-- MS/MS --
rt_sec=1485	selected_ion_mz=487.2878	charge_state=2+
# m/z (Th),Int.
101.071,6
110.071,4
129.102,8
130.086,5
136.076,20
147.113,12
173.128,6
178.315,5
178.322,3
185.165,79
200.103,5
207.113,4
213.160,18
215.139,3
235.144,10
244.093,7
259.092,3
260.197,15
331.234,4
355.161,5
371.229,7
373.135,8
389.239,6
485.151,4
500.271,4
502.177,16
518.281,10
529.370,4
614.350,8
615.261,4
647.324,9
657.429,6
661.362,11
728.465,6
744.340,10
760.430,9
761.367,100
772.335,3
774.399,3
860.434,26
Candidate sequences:
1. SGTAQVVAIK	0.90
Modified residues: none
Elemental formula: C42H76N12O14
Calculated mass: 972.5604 Da
Matched intensity: 14%
Backbone bonds with an ion: 6 of 9
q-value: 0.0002
Precursor neutral mass: 972.561 Da
Fragment annotation: 101.071 (Q immonium), 129.102 (y1-H2O+), 130.086 (y1-NH3+), 147.113 (y1+), 260.197 (y2+), 331.234 (y3+), 529.370 (y5+), 657.429 (y6+), 728.465 (y7+)
Likely co-fragmented peptide: LVNEEELK (2+, m/z 487.26): 213.160 (b2+), 389.239 (y3+), 518.281 (y4+), 647.324 (y5+), 761.367 (y6+), 860.434 (y7+)

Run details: Conditions of this sample: organism: Homo sapiens; method: Orbitrap Fusion Lumos, trypsin digest, EThcD. Protease used: trypsin. Ions fragmented via HCD.